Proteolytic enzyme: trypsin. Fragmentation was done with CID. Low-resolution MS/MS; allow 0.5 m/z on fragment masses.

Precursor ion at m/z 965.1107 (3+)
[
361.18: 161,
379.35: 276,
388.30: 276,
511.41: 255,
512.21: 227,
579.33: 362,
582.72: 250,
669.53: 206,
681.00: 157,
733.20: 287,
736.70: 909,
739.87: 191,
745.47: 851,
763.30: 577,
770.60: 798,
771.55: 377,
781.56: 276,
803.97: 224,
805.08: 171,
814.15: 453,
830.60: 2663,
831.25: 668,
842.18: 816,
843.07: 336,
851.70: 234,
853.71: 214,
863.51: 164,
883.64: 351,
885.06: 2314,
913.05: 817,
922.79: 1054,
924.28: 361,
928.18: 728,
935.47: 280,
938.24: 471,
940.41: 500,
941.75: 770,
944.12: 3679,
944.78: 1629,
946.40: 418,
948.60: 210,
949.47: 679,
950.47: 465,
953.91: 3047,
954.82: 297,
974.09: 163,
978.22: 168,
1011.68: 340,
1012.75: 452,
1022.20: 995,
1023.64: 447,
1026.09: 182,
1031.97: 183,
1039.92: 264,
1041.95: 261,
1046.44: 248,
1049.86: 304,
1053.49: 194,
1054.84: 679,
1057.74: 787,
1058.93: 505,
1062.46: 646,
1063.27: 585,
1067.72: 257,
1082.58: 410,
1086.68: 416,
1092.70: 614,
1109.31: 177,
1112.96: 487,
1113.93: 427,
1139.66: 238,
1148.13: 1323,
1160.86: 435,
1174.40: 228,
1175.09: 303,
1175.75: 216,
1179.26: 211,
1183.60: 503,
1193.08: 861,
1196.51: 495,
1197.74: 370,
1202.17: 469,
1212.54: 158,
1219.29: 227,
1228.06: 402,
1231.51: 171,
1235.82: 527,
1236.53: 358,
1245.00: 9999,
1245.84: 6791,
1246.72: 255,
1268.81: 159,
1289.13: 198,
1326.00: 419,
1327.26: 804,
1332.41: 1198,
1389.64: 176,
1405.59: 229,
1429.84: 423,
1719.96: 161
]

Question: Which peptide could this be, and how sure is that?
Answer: GANYPNYAM[+15.9949]NVGHQGEYAGITSAAHAGR
Assignment confidence: 99%
Runners-up: none

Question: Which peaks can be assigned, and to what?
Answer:
ion	m/z
y5	511.41
y7	669.53
y10	940.41
y11	1011.68
y17²⁺	842.18
y19²⁺	948.60
y20²⁺	1022.20
y21²⁺	1057.74
y24²⁺	1245.00
y26³⁺	922.79
b13	1405.59
b20²⁺	1062.46
b21²⁺	1112.96
b7-NH3	763.30

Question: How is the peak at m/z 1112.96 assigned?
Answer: It is b21²⁺ at m/z 1112.96: the first 21 residues (GANYPNYAMNVGHQGEYAGIT), charge 2+.